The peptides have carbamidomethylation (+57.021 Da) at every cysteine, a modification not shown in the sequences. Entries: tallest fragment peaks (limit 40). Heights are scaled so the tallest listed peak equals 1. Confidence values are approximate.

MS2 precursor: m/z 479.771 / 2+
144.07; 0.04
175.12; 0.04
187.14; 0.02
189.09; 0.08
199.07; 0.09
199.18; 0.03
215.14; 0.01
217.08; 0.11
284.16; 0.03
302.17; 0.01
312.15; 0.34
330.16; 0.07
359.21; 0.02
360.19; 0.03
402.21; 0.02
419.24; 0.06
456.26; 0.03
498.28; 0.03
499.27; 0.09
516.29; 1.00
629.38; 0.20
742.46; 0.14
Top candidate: DTLLPPFR [0.99]
PTMs: none
Chemical formula: C45H71N11O12
Matched intensity: 93%
Bond coverage: 5 of 7
Measured neutral mass: 957.527 Da
Order not shown by the fragments: D1-T2, P6-F7
Marked peaks:
175.12 → y1+
419.24 → y3+
516.29 → y4+
629.38 → y5+
742.46 → y6+
217.08 → b2+
330.16 → b3+
402.21 → y3-NH3+
498.28 → y4-H2O+
499.27 → y4-NH3+
199.07 → b2-H2O+
312.15 → b3-H2O+
189.09 → a2+
302.17 → a3+
187.14 → internal-TL-CO
215.14 → internal-TL

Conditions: Peptides were produced with trypsin as the protease. Which instrument? Orbitrap Fusion Lumos.